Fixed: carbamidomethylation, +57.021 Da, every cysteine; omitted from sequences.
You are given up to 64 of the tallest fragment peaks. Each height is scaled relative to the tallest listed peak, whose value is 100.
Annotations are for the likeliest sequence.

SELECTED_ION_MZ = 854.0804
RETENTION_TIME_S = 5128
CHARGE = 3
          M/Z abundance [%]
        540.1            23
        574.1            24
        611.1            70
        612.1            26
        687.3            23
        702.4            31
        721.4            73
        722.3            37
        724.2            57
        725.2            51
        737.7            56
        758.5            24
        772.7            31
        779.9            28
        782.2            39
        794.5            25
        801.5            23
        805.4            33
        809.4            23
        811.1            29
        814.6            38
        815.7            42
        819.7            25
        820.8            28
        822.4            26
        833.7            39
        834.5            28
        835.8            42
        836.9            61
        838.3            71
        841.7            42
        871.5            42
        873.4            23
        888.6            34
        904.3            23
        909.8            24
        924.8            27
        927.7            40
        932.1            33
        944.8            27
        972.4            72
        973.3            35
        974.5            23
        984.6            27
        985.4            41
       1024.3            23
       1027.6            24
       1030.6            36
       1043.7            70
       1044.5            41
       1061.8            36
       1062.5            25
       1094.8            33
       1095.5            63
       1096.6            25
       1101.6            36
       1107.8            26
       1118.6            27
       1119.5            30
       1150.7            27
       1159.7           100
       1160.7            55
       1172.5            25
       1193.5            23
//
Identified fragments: 540.1 -> y4, 611.1 -> y5 +A, 724.2 -> y6 +I, 871.5 -> y7 +F, 972.4 -> y8 +T, 1043.7 -> y9 +A, 815.7 -> y13(2+), 927.7 -> y15(2+) +HS, 985.4 -> y16(2+) +D, 1095.5 -> y18(2+) +GY, 1159.7 -> y19(2+) +E, 702.4 -> b11(2+), 794.5 -> b13(2+) +IA, 574.1 -> b5-17, 612.1 -> y5 isotope, 973.3 -> y8 isotope, 1044.5 -> y9 isotope
Shortlist:
  LQEGYDHSYYFIATFIADHIR via the M+1 peak (0.85)
Modified residues: none
Calculated mass: 2558.2230 Da
Neutral mass: 2559.219 Da (M+1 peak)
Order taken from the database: L1-Q2, G4-Y5, H7-S8, Y9-F11, D18-R21

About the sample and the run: Protein cleavage by trypsin. Fragmentation by CID. Fragment tolerance: 0.5 m/z.